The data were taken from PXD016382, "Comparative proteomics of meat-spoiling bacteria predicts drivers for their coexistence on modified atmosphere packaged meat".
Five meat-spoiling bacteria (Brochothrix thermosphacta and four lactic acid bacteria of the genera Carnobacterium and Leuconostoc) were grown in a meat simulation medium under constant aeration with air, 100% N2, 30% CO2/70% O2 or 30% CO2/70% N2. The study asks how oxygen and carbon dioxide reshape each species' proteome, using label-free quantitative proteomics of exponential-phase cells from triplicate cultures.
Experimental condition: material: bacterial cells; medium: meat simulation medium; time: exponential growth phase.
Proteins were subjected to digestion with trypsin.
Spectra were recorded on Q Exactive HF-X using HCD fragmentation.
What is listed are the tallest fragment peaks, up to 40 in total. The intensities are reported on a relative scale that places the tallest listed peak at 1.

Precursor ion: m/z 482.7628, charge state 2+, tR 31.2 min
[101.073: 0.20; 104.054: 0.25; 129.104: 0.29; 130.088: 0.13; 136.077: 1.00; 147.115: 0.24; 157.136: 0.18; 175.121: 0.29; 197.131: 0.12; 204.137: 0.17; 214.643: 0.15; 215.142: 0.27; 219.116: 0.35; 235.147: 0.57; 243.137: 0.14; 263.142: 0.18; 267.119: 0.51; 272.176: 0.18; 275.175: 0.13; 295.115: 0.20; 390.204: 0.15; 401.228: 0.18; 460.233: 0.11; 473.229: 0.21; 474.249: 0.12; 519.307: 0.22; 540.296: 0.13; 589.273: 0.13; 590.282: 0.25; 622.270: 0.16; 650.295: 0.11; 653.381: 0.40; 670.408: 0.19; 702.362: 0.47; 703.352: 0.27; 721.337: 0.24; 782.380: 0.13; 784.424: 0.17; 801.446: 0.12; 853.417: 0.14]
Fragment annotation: y1 at 175.121 | y2 at 272.176 | y5 at 670.408 | y6 at 801.446 | y6^2 at 401.228 | b2 at 295.115 | y4-NH3 at 540.296 | y5-NH3 at 653.381 | y6-NH3 at 784.424 | a2 at 267.119 | precursor-NH3^2 at 474.249 | M immonium at 104.054 | Y immonium at 136.077
Top hit: YMLERPR
Estimated probability: 99%
Chemical formula: C42H69N13O11S
Calculated mass: 963.4960 Da
Precursor error: +15.6 ppm
Matched intensity: 40%
Backbone bonds with an ion: 4 of 6
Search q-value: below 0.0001